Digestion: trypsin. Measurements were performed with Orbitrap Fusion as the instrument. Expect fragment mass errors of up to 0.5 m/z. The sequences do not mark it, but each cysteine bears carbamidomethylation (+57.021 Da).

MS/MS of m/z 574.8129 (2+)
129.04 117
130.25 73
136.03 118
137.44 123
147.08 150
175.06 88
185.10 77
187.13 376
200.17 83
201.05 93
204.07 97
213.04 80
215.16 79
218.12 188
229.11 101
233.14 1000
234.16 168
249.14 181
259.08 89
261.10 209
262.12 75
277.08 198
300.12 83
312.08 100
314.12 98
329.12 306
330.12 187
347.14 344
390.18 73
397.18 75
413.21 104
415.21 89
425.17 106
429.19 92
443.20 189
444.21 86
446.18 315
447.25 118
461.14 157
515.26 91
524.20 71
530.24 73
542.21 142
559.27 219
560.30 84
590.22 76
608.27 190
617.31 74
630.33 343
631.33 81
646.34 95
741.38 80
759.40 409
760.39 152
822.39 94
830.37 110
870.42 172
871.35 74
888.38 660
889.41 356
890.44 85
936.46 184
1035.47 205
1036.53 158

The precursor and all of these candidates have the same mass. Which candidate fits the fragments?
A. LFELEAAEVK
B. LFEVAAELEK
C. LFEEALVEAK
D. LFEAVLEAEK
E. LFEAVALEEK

C; LFEEALVEAK. Number of matched b and y ions: 9 for A, 9 for B, 12 for C, 9 for D and 9 for E.

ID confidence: near certain
Peak annotations: 147.08 -> y(1) | 218.12 -> y(2) | 347.14 -> y(3) | 446.18 -> y(4) | 559.27 -> y(5) | 630.33 -> y(6) | 759.40 -> y(7) | 888.38 -> y(8) | 1035.47 -> y(9) | 261.10 -> b(2) | 390.18 -> b(3) | 590.22 -> b(5) | 129.04 -> y(1)-H2O | 200.17 -> y(2)-H2O | 201.05 -> y(2)-NH3 | 329.12 -> y(3)-H2O | 429.19 -> y(4)-NH3 | 741.38 -> y(7)-H2O | 870.42 -> y(8)-H2O | 233.14 -> a(2) | 447.25 -> y(4) iso1 | 560.30 -> y(5) iso1 | 631.33 -> y(6) iso1 | 760.39 -> y(7) iso1 | 889.41 -> y(8) iso1 | 1036.53 -> y(9) iso1